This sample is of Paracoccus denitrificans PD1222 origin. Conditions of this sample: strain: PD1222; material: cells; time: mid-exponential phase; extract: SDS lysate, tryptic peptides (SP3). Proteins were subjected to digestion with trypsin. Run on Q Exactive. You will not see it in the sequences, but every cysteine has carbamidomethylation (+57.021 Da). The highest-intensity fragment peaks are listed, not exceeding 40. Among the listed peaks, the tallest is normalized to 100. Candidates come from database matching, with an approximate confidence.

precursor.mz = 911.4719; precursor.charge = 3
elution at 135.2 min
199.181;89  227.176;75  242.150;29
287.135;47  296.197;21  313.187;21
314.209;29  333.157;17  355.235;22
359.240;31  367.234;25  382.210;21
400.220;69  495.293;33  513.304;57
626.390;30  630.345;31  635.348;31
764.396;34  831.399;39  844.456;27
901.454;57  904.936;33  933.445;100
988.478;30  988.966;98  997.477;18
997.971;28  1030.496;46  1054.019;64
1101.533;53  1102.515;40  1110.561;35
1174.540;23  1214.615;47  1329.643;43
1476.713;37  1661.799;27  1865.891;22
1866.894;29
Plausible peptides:
#1 LLSAQLLQGFGQFDLAEHEFEALR | 0.99
Molecular formula: C125H190N32O37
Precursor error: -1.1 ppm
Backbone bonds with an ion: 17 of 23
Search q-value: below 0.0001
Taxon: Paracoccus denitrificans
Precursor neutral mass: 2731.394 Da
Fragment ions:
199.181;89[a2]  227.176;75[b2]  242.150;29[int(QL)]
287.135;47[int(SAQ)]  296.197;21[b3-H2O]  313.187;21[int(AQL)]
314.209;29[b3]  333.157;17[int(QGF)]  355.235;22[int(QLL)]
359.240;31[y3]  367.234;25[b4-H2O]  382.210;21[?]
400.220;69[int(LSAQ)]  495.293;33[b5-H2O]  513.304;57[b5]
626.390;30[b6]  630.345;31[?]  635.348;31[y5]
764.396;34[y6]  831.399;39[y14 2+]  844.456;27[?]
901.454;57[y7]  904.936;33[y15 2+]  933.445;100[y16 2+]
988.478;30[y17-H2O 2+]  988.966;98[y17-NH3 2+]  997.477;18[y17 2+]
997.971;28[y17 2+ 13C]  1030.496;46[y8]  1054.019;64[y18 2+]
1101.533;53[y9]  1102.515;40[?]  1110.561;35[y19 2+]
1174.540;23[?]  1214.615;47[y10]  1329.643;43[y11]
1476.713;37[y12]  1661.799;27[y14]  1865.891;22[y16]
1866.894;29[y16 13C]